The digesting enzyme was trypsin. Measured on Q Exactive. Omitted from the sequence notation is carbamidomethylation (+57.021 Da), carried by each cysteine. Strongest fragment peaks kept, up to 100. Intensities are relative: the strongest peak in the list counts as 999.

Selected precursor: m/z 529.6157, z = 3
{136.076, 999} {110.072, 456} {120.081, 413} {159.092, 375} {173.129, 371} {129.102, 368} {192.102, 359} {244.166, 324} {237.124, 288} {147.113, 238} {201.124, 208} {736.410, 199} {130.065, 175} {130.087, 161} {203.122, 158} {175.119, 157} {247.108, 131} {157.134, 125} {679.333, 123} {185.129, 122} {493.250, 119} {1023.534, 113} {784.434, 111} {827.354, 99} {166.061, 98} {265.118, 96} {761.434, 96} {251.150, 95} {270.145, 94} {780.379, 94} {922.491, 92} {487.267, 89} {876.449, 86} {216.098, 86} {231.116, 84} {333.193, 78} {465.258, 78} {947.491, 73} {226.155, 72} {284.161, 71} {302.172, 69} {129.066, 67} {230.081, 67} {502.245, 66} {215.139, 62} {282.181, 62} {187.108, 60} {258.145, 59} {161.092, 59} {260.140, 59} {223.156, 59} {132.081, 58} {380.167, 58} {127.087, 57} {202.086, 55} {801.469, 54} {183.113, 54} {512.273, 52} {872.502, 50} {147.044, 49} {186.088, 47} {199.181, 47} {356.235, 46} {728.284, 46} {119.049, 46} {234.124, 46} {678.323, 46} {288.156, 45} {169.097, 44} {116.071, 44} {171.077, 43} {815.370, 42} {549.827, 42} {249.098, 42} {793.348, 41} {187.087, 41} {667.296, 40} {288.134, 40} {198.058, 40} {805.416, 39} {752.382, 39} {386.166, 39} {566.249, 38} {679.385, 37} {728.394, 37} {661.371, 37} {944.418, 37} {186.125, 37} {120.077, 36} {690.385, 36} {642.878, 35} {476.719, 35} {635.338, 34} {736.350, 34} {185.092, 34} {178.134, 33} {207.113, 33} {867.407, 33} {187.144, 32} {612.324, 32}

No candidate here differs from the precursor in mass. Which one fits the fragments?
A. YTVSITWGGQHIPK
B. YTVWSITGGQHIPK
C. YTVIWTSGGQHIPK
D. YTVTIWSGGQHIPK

A, i.e. YTVSITWGGQHIPK.

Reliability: 0.99
Assigned peaks: 110.072 (immonium H), 129.102 (y1-H2O), 130.087 (y1-NH3), 136.076 (immonium Y), 147.113 (y1), 159.092 (immonium W), 226.155 (y2-H2O), 237.124 (a2), 244.166 (y2), 247.108 (b2-H2O), 265.118 (b2), 270.145 (int. TVS-H2O), 284.161 (int. SIT-H2O), 288.156 (int. TVS), 302.172 (int. SIT), 380.167 (int. GGQH), 512.273 (y9 2+), 612.324 (y11 2+), 679.385 (y6), 736.410 (y7), 922.491 (y8), 1023.534 (y9)